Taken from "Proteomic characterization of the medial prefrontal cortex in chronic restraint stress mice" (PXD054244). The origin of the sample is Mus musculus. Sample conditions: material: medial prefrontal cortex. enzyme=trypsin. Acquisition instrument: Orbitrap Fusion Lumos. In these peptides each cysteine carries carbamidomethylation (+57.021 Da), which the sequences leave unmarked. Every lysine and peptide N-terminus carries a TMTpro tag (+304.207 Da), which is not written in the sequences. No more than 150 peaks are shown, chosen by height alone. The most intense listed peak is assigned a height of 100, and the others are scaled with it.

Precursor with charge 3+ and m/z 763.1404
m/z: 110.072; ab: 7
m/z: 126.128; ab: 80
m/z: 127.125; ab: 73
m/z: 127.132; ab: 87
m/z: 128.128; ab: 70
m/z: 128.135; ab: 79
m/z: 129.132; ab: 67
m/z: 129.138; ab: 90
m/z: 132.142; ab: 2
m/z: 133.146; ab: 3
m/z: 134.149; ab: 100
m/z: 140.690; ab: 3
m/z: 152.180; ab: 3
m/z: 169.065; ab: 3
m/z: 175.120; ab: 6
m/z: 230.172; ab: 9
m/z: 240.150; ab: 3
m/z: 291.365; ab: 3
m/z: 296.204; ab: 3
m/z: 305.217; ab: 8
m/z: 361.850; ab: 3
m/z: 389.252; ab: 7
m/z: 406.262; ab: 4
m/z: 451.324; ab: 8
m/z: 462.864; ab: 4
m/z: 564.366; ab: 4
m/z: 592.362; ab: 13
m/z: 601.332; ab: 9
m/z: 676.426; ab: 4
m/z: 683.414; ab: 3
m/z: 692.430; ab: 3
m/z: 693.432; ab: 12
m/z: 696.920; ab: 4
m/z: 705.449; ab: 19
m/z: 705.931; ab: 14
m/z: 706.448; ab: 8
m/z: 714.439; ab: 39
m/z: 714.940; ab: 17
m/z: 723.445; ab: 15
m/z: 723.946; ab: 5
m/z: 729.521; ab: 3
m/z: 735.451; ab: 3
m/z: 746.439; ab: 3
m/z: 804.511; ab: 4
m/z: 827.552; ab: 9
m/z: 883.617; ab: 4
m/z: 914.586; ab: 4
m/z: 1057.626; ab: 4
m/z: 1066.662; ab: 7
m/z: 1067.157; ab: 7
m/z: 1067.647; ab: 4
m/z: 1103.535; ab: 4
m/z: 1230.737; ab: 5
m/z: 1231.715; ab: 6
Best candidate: TSVIVTSPESVKK - secure, 99%
Modified residues: only the fixed ones; Monoisotopic mass: 2286.3980 Da; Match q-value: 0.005; Residues whose order the peaks leave open: S2-V3, T6-V11
Fragment ions: 126.128 reporter ion | 127.125 reporter ion | 127.132 reporter ion | 128.128 reporter ion | 128.135 reporter ion | 129.132 reporter ion | 129.138 reporter ion | 132.142 reporter ion | 133.146 reporter ion | 134.149 reporter ion | 305.217 intact tag | 406.262 b1 | 451.324 y1 | 564.366 a3 | 592.362 b3 | 683.414 y7-NH3++ | 705.449 b4 | 706.448 b4 isotope | 804.511 b5 | 883.617 y2